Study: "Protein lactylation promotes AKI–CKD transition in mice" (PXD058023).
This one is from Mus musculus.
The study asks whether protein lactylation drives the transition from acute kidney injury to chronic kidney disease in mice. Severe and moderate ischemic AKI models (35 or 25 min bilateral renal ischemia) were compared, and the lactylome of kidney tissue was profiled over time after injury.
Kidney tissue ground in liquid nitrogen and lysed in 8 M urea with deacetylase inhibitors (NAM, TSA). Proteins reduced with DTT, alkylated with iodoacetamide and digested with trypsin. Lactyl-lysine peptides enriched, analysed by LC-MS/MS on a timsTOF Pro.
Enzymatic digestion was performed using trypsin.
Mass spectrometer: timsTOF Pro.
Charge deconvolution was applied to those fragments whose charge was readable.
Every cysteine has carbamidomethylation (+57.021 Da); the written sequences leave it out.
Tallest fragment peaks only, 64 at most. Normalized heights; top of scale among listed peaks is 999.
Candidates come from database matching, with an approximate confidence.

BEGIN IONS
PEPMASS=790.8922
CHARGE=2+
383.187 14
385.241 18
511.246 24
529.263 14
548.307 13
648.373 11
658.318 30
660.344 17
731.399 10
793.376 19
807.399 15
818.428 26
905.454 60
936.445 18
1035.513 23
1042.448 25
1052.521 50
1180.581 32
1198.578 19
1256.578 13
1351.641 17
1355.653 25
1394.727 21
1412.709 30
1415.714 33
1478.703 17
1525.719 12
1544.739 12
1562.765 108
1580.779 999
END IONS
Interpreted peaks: 660.344 -> y6, 731.399 -> y7, 818.428 -> y8, 905.454 -> y9, 1052.521 -> y10, 1180.581 -> y11, 1394.727 -> y12, 529.263 -> b4, 385.241 -> y4-NH3, 1035.513 -> y10-NH3, 383.187 -> b3-H2O, 511.246 -> b4-H2O, 658.318 -> b5-H2O, 1580.779 -> precursor
Putative peptide: EGK(hib)QFSSAEEAALK - very likely, 90%
PTMs: hydroxyisobutyrylation on K3 | Molecular formula: C68H109N17O26 | Precursor mass error: -2.0 ppm | Share of listed intensity explained: 78% | Bond coverage: 7 of 13 | Protein's organism: Mus musculus | Measured neutral mass: 1579.770 Da | Order taken from the database: E1-G2, E9-K14